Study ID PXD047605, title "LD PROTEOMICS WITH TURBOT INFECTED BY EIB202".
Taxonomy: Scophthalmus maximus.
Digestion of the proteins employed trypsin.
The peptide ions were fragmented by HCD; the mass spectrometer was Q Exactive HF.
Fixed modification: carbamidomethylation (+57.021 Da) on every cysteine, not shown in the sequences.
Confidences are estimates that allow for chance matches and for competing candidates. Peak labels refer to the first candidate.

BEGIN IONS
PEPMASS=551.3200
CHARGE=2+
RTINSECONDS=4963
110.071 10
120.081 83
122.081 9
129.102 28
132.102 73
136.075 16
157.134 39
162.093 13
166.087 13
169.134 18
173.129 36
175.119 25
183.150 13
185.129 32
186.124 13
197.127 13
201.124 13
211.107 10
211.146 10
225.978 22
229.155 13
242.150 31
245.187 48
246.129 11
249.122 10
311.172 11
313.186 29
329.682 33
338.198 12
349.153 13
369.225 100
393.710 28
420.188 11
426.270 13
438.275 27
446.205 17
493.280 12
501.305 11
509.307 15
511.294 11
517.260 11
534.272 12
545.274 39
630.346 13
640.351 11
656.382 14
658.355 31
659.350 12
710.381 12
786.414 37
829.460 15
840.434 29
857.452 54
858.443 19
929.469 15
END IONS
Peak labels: imm(F) = 120.081, y1 = 132.102, b8 = 857.452, y2 = 245.187, b5 = 545.274, b7 = 786.414, b6 = 658.355, int. LQA = 313.186, b8-NH3 = 840.434, b4 = 446.205, a8 = 829.460, int. PVLQA = 509.307, b3 = 349.153, y4-H2O = 426.270, b6-H2O = 640.351, int. NPV = 311.172
Sequence: FSNPVLQALL - confident
Modified residues: none
Chemical formula: C52H84N12O14
Monoisotopic mass: 1100.6230 Da
Intensity explained: 41%
Bonds covered: 7 of 9
Specificity: one end was not made by the enzyme
Order taken from the database: F1-N3